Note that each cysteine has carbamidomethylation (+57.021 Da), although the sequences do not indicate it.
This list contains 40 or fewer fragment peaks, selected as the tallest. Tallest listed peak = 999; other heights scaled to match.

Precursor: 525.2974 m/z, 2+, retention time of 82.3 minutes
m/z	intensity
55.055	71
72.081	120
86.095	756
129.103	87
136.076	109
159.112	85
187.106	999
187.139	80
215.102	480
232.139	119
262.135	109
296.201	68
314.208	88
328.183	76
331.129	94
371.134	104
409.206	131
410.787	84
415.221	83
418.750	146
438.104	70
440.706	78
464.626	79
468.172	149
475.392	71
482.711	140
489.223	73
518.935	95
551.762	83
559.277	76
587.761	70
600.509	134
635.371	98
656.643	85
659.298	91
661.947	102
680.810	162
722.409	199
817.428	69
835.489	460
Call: DVISLIFDK
Confidence: 99%
Alternatives: -
Modified residues: none
Chemical formula: C49H80N10O15
Theoretical neutral mass: 1048.5805 Da
Error: -0.2 ppm
Intensity explained: 59%
Bonds covered: 5 of 8
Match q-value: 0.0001
Protein: Eukaryotic initiation factor iso-4F subunit p82-34 (L484_013957, W9QV55)
Neutral mass: 1048.580 Da
Stretches of unproven order: D1-V2, D8-K9
What each peak is:
  187.106 a2+
  86.095 imm(L/I)
  215.102 b2+
  835.489 y7+
  722.409 y6+
  409.206 y3+
  72.081 imm(V)
  262.135 y2+
  635.371 y5+
  314.208 int(ISL)
  129.103 y1-H2O+
  415.221 b4+
  328.183 b3+

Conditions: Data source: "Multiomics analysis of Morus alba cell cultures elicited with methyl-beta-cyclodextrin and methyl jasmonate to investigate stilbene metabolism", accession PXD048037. Sample source (organism): Morus alba. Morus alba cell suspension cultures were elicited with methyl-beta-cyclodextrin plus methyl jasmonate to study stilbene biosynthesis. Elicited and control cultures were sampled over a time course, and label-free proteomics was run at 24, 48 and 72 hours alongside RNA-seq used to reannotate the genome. enzyme=trypsin. Note that the data were acquired on 6550 iFunnel Q-TOF LC/MS with CID fragmentation.